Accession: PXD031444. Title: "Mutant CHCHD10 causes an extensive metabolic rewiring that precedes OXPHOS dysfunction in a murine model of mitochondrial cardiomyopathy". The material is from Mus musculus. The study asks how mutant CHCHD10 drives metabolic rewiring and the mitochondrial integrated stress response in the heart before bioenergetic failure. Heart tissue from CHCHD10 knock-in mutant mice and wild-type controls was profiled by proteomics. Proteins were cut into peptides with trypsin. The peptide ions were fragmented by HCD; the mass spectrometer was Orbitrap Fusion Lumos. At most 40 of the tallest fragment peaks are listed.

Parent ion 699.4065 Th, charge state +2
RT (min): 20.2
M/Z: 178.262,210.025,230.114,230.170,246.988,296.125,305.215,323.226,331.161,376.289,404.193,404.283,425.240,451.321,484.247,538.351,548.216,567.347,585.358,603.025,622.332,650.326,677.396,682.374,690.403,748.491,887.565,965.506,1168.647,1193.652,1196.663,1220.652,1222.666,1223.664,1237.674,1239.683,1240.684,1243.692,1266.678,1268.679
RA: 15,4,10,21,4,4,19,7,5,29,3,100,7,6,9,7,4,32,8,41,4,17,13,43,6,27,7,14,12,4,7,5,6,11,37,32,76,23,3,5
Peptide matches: {"TQTYRPLSK(+304.21)": "moderate, 80%"}
Precursor neutral mass: 1396.798 Da
Assigned peaks: 451.321 y1; 538.351 y2; 748.491 y4; 230.114 b2; 331.161 b3; 650.326 b5; 887.565 y5-NH3; 622.332 a5; 690.403 precursor-H2O++; 305.215 cleaved tag